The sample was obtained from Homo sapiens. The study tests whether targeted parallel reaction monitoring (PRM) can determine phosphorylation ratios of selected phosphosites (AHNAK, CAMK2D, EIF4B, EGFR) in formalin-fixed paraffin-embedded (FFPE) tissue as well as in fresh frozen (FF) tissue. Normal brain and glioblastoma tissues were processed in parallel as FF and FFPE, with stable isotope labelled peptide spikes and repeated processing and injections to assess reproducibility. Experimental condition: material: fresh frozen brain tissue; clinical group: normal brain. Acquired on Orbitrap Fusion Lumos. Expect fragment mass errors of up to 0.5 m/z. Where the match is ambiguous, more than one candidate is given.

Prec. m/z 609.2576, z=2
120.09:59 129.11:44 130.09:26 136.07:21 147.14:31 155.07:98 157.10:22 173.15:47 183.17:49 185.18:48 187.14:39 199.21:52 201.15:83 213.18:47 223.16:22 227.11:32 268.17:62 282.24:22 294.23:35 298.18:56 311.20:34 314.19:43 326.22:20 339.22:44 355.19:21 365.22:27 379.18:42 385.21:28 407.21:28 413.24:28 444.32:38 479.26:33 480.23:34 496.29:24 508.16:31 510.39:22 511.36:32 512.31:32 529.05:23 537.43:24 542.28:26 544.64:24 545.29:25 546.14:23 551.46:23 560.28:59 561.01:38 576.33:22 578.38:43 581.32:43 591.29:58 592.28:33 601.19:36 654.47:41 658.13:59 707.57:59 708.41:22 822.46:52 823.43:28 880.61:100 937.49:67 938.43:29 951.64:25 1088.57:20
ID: S(ph)LDDEVNAFK
ID confidence: very strong
Not ruled out: none
Modifications: phosphorylation on S1 | Chemical formula: C49H77N12O22P | Backbone bonds with an ion: 8 of 9 | Taxon: Homo sapiens | Observed mass: 1216.501 Da | Order not fixed by the main ion series: S1-L2
Ion assignments:
120.09 59 immonium F
129.11 44 y1-H2O
130.09 26 ?
136.07 21 ?
147.14 31 y1
155.07 98 ?
157.10 22 ?
173.15 47 ?
183.17 49 b2-H3PO4
185.18 48 ?
187.14 39 ?
199.21 52 ?
201.15 83 ?
213.18 47 ?
223.16 22 ?
227.11 32 ?
268.17 62 ?
282.24 22 ?
294.23 35 y2
298.18 56 b3-H3PO4
311.20 34 ?
314.19 43 ?
326.22 20 ?
339.22 44 ?
355.19 21 ?
365.22 27 y3
379.18 42 ?
385.21 28 ?
407.21 28 ?
413.24 28 b4-H3PO4
444.32 38 ?
479.26 33 y4
480.23 34 ?
496.29 24 ?
508.16 31 ?
510.39 22 ?
511.36 32 b4
512.31 32 ?
529.05 23 ?
537.43 24 ?
542.28 26 b5-H3PO4
544.64 24 ?
545.29 25 ?
546.14 23 ?
551.46 23 ?
560.28 59 prec-H3PO4(2+)
561.01 38 ?
576.33 22 ?
578.38 43 y5
581.32 43 ?
591.29 58 ?
592.28 33 ?
601.19 36 ?
654.47 41 ?
658.13 59 ?
707.57 59 y6
708.41 22 y6 13C
822.46 52 y7
823.43 28 y7 13C
880.61 100 ?
937.49 67 y8
938.43 29 y8 13C
951.64 25 ?
1088.57 20 ?